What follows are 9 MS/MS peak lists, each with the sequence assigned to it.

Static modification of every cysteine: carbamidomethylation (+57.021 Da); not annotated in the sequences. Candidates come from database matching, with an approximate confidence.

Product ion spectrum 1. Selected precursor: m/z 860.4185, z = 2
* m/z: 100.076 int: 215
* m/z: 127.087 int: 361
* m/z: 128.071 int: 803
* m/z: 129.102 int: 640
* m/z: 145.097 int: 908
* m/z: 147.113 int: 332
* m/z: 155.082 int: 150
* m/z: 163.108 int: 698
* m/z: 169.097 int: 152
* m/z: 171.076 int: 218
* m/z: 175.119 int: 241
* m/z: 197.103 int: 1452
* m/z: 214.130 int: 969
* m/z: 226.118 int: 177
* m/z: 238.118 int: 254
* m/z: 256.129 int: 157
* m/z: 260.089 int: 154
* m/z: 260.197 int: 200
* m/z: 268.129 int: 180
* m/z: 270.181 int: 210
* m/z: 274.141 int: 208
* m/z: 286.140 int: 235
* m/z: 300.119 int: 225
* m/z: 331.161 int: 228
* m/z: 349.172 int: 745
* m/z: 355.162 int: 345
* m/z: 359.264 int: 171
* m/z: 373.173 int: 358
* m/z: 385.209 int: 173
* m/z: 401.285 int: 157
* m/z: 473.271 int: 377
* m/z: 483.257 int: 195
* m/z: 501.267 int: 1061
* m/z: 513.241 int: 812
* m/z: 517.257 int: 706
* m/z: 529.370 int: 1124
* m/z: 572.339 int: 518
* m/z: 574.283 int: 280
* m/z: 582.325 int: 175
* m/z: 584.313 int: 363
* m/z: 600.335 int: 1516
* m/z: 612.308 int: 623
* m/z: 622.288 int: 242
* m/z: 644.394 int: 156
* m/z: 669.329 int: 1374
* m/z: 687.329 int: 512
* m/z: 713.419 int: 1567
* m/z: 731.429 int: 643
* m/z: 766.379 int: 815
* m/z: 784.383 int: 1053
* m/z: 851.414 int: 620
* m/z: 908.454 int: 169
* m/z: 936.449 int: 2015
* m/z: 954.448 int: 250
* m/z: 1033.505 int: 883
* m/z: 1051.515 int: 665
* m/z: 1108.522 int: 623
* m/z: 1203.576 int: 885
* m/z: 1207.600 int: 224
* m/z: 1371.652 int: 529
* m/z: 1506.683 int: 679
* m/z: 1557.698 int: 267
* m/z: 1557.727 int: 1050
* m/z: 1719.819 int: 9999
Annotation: 147.11: y1 +K, 349.17: y3 +SD, 1051.52: y10, 169.10: b2 +AP, 256.13: b3 +S, 669.33: b6 +REQ, 1371.65: b13, 129.10: y1-H2O, 331.16: y3-H2O, 1033.51: y10-H2O, 517.26: y10-H2O++, 238.12: b3-H2O, 1207.60: b12-NH3, 851.41: precursor-H2O++
Assignment: APSREQNSAIGLM[+15.9949]SDK
Confidence: high, 90%
Formula: C69H118N22O27S
Precursor error: -1.9 ppm

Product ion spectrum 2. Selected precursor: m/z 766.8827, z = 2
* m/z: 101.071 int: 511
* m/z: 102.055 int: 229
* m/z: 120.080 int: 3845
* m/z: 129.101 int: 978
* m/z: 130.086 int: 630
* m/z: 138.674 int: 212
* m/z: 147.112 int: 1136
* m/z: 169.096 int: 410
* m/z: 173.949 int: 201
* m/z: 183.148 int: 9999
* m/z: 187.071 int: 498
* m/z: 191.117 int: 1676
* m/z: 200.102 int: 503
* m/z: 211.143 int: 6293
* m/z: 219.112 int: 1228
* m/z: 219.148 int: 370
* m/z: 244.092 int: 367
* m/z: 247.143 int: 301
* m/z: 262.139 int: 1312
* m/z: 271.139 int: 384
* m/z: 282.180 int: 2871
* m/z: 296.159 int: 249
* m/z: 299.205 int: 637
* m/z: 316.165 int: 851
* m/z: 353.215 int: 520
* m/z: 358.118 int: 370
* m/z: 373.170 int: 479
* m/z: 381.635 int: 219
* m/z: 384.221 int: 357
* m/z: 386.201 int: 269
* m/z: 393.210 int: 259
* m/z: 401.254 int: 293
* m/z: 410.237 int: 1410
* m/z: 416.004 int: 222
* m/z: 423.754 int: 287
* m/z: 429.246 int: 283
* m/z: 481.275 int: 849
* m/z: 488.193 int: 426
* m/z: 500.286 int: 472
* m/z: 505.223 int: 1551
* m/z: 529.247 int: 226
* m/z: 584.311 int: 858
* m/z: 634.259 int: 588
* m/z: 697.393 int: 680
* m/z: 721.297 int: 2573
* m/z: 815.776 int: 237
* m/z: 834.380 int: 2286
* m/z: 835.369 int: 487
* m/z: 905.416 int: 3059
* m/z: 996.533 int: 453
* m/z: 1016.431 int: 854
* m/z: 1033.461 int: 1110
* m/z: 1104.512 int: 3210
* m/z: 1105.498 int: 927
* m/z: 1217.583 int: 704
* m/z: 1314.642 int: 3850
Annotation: 147.11: y1 +K, 262.14: y2 +D, 505.22: y4 +NE, 634.26: y5 +E, 721.30: y6 +S, 834.38: y7 +L, 905.42: y8 +A, 1104.51: y10 +AQ, 1217.58: y11 +L, 1314.64: y12 +P, 219.11: b2 +FA, 316.17: b3 +P, 429.25: b4 +L, 500.29: b5 +A, 129.10: y1-H2O, 130.09: y1-NH3, 373.17: y3-H2O, 488.19: y4-NH3, 191.12: a2, 401.25: a4, 169.10: int(AP), 183.15: int(PL-CO), 200.10: int(AQ), 211.14: int(PL), 244.09: int(EN), 271.14: int(AQA), 282.18: int(APL), 353.22: int(APLA), 384.22: int(LAQA), 410.24: int(PLAQ), 481.28: int(PLAQA), 101.07: imm Q, 102.06: imm E, 120.08: imm F
Assignment: FAPLAQALSENEDK
Confidence: very high, 99%
Formula: C67H105N17O24
Precursor error: -0.6 ppm

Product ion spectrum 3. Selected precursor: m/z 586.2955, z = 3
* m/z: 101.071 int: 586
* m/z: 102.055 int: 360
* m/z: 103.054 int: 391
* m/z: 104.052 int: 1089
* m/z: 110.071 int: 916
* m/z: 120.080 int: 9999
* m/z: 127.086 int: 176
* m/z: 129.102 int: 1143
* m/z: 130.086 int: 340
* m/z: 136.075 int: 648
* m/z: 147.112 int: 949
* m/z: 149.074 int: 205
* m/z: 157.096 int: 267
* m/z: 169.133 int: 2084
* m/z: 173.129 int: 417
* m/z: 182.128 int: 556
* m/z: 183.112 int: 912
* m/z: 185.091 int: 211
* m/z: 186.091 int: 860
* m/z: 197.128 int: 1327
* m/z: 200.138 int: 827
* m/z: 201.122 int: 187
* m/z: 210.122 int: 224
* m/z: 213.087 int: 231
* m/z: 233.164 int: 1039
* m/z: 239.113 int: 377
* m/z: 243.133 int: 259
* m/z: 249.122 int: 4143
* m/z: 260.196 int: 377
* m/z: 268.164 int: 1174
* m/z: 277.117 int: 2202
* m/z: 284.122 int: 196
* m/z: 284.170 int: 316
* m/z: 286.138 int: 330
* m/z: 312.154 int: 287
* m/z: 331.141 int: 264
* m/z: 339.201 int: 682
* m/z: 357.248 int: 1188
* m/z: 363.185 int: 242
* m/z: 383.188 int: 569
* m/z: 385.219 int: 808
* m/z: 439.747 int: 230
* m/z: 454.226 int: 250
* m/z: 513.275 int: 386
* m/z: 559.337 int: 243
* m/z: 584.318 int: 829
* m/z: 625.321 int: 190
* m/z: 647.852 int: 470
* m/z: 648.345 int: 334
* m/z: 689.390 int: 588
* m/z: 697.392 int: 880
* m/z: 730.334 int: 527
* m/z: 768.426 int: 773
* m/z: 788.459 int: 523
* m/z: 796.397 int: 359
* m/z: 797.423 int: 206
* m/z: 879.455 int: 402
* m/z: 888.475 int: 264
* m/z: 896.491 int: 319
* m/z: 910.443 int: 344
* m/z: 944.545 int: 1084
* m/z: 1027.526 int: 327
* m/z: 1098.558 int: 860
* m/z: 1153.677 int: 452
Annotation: 147.11: y1 +K, 284.17: y2 +H, 385.22: y3 +T, 513.28: y4 +Q, 584.32: y5 +A, 697.39: y6 +L, 768.43: y7 +A, 896.49: y8 +Q, 1027.53: y9 +M, 1098.56: y10 +A, 647.85: y12++ +PV, 277.12: b2 +FE, 730.33: b7, 129.10: y1-H2O, 130.09: y1-NH3, 879.46: y8-NH3, 439.75: y8-H2O++, 796.40: y15-H2O++, 249.12: a2, 169.13: int(PV-CO), 185.09: int(DP-CO), 197.13: int(PV), 213.09: int(DP), 239.11: int(TH), 268.16: int(PVA), 284.12: int(ADP), 312.15: int(DPV), 331.14: int(AMQ), 383.19: int(ADPV), 101.07: imm Q, 102.06: imm E, 104.05: imm M, 110.07: imm H, 120.08: imm F
Assignment: FEADPVAMQALAQTHK
Confidence: very high, 99%
Formula: C77H121N21O24S
Precursor error: +1.9 ppm

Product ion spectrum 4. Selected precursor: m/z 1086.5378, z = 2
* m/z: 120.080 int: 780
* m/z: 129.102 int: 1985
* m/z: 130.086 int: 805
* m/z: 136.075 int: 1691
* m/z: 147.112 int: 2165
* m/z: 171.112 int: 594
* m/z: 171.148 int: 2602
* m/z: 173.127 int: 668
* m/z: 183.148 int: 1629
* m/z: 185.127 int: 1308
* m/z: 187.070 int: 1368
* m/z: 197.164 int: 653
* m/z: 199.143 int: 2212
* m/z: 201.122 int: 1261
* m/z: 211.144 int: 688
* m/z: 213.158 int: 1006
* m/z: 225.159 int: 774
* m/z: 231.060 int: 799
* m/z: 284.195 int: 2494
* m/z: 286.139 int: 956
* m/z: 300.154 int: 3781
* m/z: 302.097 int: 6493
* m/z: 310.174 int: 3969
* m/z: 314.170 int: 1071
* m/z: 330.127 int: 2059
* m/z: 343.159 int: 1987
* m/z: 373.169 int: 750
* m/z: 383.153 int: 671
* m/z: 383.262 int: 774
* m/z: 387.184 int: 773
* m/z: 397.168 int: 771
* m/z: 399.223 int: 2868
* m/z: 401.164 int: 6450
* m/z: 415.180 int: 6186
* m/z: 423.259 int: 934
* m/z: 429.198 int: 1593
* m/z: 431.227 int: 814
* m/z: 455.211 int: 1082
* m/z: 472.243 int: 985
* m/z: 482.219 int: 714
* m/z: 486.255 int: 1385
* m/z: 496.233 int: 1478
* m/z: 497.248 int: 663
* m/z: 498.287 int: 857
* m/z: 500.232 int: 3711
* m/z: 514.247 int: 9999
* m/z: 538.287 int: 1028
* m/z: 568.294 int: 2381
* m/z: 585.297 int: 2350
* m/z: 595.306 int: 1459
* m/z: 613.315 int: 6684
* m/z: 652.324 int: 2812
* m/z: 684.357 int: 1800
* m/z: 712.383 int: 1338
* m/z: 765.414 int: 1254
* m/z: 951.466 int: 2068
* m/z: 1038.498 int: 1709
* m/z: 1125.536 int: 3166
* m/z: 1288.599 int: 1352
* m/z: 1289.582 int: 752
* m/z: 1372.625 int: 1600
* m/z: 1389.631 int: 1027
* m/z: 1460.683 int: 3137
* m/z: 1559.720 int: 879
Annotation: 147.11: y1 +K, 310.17: y2 +Y, 423.26: y3 +I, 538.29: y4 +D, 652.32: y5 +N, 765.41: y6 +I, 951.47: y8 +GE, 1038.50: y9 +S, 1125.54: y10 +S, 1288.60: y11 +Y, 1460.68: y13 +AT, 199.14: b2 +VV, 314.17: b3 +D, 429.20: b4 +D, 500.23: b5 +A, 613.32: b6 +L, 712.38: b7 +V, 129.10: y1-H2O, 130.09: y1-NH3, 1372.63: y12-NH3, 482.22: b5-H2O, 595.31: b6-H2O, 171.15: a2, 284.20: int(ALV), 300.15: int(DAL), 302.10: int(DDA), 330.13: int(VDD), 343.16: int(IND), 387.18: int(SGEI), 399.22: int(DALV), 401.16: int(VDDA), 415.18: int(DDAL), 136.08: imm Y
Assignment: VVDDALVATYSSGEINDIYK
Confidence: very high, 99%
Formula: C96H150N22O35
Precursor error: -1.1 ppm

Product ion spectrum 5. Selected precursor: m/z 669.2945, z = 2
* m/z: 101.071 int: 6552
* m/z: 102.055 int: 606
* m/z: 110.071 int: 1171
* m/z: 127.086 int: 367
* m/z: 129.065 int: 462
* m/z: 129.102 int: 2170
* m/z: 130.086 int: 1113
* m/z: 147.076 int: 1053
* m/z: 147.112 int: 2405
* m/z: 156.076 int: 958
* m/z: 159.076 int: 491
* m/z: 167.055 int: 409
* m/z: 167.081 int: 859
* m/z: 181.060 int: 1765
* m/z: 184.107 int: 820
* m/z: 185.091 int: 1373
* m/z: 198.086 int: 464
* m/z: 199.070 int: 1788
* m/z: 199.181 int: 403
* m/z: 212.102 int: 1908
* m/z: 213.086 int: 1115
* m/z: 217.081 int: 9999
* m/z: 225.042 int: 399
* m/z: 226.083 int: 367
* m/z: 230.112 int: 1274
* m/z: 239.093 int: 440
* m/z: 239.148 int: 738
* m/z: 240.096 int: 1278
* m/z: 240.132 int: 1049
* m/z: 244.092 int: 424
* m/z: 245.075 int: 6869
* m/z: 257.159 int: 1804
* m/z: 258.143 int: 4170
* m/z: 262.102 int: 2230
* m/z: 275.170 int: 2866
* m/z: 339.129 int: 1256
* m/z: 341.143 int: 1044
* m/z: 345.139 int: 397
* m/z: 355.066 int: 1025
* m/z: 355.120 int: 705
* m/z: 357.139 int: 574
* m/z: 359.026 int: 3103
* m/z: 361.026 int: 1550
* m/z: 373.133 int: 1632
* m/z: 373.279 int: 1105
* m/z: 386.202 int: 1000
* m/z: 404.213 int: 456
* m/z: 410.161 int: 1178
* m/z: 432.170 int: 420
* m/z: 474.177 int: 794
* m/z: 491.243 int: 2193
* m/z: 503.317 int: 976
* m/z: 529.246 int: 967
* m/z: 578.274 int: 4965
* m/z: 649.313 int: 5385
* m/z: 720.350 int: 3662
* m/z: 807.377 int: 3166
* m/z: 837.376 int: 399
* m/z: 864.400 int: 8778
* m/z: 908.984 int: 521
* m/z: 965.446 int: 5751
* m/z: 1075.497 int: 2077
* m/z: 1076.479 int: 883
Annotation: 147.11: y1 +K, 275.17: y2 +Q, 404.21: y3 +E, 491.24: y4 +S, 578.27: y5 +S, 649.31: y6 +A, 720.35: y7 +A, 807.38: y8 +S, 864.40: y9 +G, 965.45: y10 +T, 245.08: b2 +DE, 373.13: b3 +Q, 474.18: b4 +T, 129.10: y1-H2O, 130.09: y1-NH3, 257.16: y2-H2O, 258.14: y2-NH3, 386.20: y3-H2O, 1075.50: y11-H2O, 1076.48: y11-NH3, 355.12: b3-H2O, 217.08: a2, 345.14: a3, 159.08: int(TG), 212.10: int(QT-H2O), 230.11: int(QT), 432.17: int(SSEQ), 101.07: imm Q, 102.06: imm E
Assignment: DEQTGSAASSEQK
Confidence: very high, 99%
Formula: C51H84N16O26
Precursor error: +0.1 ppm

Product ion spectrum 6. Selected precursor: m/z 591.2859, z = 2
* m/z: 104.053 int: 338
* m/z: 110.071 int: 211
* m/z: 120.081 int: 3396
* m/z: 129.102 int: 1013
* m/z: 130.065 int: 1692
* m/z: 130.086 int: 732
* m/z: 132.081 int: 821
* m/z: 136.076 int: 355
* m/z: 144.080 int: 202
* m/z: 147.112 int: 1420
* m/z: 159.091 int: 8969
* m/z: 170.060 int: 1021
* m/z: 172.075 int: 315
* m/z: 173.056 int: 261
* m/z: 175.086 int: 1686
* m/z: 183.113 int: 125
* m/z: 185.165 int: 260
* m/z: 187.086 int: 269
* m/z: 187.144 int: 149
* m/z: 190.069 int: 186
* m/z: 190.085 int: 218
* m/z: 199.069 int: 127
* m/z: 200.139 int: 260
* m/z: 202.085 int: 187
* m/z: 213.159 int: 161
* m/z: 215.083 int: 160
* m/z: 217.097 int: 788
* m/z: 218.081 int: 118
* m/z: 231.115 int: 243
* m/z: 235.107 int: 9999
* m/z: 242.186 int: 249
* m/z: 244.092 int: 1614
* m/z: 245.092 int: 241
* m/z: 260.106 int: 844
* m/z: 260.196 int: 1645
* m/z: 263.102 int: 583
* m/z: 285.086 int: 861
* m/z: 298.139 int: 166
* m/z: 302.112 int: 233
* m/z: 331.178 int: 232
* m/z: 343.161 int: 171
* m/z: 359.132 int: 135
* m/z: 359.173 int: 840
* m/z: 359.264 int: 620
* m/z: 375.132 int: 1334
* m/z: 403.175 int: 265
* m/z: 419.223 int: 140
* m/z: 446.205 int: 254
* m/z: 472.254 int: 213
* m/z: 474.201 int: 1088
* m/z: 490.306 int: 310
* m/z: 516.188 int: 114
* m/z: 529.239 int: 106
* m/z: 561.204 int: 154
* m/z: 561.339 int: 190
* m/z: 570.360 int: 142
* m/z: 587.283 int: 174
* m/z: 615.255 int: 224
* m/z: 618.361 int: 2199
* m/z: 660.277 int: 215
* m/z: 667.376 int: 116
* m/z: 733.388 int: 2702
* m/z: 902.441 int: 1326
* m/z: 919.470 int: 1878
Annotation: 147.11: y1 +K, 260.20: y2 +I, 359.26: y3 +V, 490.31: y4 +M, 561.34: y5 +A, 618.36: y6 +G, 733.39: y7 +D, 919.47: y8 +W, 263.10: b2 +DF, 129.10: y1-H2O, 130.09: y1-NH3, 242.19: y2-H2O, 902.44: y8-NH3, 245.09: b2-H2O, 235.11: a2, 173.06: int(DG), 185.17: int(VI-CO), 213.16: int(VI), 231.12: int(MV), 244.09: int(DGA), 260.11: int(GAM), 302.11: int(WD), 359.13: int(WDG), 359.17: int(GAMV), 375.13: int(DGAM), 104.05: imm M, 120.08: imm F, 159.09: imm W
Assignment: DFWDGAMVIK
Confidence: very high, 99%
Formula: C55H80N12O15S
Precursor error: -1.2 ppm

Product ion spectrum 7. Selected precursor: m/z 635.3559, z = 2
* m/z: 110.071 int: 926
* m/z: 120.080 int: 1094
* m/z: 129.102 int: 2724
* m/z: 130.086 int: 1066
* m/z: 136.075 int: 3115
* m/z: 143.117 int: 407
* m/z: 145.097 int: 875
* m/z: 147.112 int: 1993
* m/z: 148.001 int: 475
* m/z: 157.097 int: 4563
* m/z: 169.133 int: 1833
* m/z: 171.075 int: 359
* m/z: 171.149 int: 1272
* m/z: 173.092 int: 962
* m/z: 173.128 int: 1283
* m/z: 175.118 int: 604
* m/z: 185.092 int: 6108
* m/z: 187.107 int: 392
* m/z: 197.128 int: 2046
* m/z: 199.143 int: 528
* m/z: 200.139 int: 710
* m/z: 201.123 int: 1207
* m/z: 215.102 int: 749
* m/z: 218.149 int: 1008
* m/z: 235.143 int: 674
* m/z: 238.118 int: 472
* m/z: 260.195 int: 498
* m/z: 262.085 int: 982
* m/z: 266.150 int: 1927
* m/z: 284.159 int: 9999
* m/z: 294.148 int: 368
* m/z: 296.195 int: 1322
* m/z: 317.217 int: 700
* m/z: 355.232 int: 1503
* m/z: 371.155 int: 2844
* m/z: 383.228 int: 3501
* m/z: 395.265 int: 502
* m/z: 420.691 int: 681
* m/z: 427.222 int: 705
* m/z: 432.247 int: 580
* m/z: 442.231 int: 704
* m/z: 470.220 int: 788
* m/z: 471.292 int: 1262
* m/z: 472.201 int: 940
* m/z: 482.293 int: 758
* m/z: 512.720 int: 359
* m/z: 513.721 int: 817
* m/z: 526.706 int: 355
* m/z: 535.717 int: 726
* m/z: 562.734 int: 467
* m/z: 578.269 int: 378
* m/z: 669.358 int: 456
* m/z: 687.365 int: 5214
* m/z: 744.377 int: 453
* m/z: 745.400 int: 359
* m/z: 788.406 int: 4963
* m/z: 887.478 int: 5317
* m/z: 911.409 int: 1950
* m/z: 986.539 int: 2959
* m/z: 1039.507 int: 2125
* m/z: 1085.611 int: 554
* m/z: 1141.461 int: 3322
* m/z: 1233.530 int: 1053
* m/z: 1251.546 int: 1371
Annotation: 147.11: y1 +K, 218.15: y2 +A, 317.22: y3 +V, 432.25: y4 +D, 687.37: y7 +PSA, 788.41: y8 +T, 887.48: y9 +V, 986.54: y10 +V, 1085.61: y11 +V, 185.09: b2 +SP, 284.16: b3 +V, 383.23: b4 +V, 482.29: b5 +V, 129.10: y1-H2O, 130.09: y1-NH3, 200.14: y2-H2O, 201.12: y2-NH3, 669.36: y7-H2O, 266.15: b3-H2O, 157.10: a2, 355.23: a4, 169.13: int(PV-CO), 171.15: int(VV-CO), 187.11: int(DV-CO), 197.13: int(PV), 199.14: int(VV), 215.10: int(DV), 296.20: int(PVV), 371.16: int(PSAD), 395.27: int(PVVV), 470.22: int(PSADV)
Assignment: SPVVVTPSADVAK
Confidence: very high, 99%
Formula: C56H96N14O19
Precursor error: -0.3 ppm

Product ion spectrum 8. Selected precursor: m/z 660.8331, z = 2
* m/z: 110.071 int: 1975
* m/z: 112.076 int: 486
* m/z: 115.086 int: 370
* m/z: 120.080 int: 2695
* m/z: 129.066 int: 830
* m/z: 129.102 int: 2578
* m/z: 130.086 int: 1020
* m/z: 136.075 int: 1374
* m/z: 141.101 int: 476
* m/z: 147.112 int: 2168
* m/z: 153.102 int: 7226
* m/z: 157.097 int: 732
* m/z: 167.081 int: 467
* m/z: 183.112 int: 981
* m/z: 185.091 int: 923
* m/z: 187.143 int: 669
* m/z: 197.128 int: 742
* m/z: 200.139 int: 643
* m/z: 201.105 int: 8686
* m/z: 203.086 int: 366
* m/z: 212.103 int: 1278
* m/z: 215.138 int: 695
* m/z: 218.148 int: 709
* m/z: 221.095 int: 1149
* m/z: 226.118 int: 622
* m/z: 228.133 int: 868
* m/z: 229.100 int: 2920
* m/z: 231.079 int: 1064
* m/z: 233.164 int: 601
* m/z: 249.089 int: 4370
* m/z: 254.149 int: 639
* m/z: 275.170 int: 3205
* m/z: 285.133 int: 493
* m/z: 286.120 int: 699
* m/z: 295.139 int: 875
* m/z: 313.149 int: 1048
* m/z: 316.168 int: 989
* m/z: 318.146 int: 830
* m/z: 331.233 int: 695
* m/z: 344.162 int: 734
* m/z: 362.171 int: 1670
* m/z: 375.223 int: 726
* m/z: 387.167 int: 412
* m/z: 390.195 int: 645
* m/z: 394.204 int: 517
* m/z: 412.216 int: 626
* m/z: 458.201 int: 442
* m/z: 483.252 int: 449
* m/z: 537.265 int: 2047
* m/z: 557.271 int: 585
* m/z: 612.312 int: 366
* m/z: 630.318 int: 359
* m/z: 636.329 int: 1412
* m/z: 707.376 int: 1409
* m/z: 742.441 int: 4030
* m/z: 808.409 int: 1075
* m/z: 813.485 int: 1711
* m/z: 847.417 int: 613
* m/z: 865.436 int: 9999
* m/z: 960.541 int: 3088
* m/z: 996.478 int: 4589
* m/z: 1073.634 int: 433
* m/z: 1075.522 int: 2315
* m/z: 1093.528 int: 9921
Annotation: 147.11: y1 +K, 218.15: y2 +A, 275.17: y3 +G, 390.20: y4 +D, 537.27: y5 +F, 636.33: y6 +V, 707.38: y7 +A, 808.41: y8 +T, 865.44: y9 +G, 996.48: y10 +M, 1093.53: y11 +P, 129.07: b2 +AG, 228.13: b3 +V, 129.10: y1-H2O, 130.09: y1-NH3, 847.42: y9-H2O, 1075.52: y11-H2O, 200.14: a3, 157.10: int(GV), 197.13: int(VP), 201.11: int(PM-CO), 229.10: int(PM), 254.15: int(GVP), 286.12: int(PMG), 362.17: int(VFD), 387.17: int(PMGT), 458.20: int(PMGTA), 557.27: int(PMGTAV), 120.08: imm F
Assignment: AGVPMGTAVFDGAK
Confidence: very high, 99%
Formula: C58H93N15O18S
Precursor error: -2.1 ppm

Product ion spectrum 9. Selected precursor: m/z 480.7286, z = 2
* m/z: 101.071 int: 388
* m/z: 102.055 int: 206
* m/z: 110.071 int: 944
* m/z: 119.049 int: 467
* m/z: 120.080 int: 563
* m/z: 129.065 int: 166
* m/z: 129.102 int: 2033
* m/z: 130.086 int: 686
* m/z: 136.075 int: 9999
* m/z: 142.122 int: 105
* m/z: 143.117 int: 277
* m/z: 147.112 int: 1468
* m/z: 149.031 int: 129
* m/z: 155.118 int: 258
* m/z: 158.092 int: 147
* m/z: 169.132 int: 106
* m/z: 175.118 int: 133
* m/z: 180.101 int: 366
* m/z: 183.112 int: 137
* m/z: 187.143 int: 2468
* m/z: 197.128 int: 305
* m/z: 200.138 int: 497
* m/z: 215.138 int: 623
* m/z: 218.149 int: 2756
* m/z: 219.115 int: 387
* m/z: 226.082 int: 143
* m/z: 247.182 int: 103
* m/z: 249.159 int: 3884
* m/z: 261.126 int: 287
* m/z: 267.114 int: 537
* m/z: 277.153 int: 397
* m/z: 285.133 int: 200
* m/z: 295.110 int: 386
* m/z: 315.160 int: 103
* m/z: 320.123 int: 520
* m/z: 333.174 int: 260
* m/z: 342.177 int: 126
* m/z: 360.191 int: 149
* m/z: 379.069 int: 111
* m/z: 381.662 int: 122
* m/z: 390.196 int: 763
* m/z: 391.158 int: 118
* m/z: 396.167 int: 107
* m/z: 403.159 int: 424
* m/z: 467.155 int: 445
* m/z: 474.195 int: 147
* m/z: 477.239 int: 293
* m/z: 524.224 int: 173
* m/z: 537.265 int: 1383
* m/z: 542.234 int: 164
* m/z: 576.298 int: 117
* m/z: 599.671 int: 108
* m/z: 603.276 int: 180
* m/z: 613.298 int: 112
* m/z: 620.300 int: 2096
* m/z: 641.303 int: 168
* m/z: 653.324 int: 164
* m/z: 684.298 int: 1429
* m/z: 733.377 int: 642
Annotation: 147.11: y1 +K, 218.15: y2 +A, 333.17: y3 +D, 390.20: y4 +G, 537.27: y5 +F, 684.30: y6 +M[+15.9949], 277.15: b2 +YL, 129.10: y1-H2O, 130.09: y1-NH3, 200.14: y2-H2O, 620.30: y6-CH4SO, 360.19: b3-CH4SO, 249.16: a2, 261.13: int(LM[+15.9949]), 267.11: int(M[+15.9949]F-CO), 295.11: int(M[+15.9949]F), 320.12: int(FGD), 391.16: int(FGDA), 467.16: int(M[+15.9949]FGD), 120.08: imm F, 136.08: imm Y
Assignment: YLM[+15.9949]FGDAK
Confidence: very high, 99%
Formula: C44H65N9O13S
Precursor error: +0.4 ppm

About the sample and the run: Enzyme used for proteolysis: trypsin. Mass spectrometer: Q Exactive. Fragment m/z values are singly charged equivalents where a charge could be assigned, and as recorded otherwise.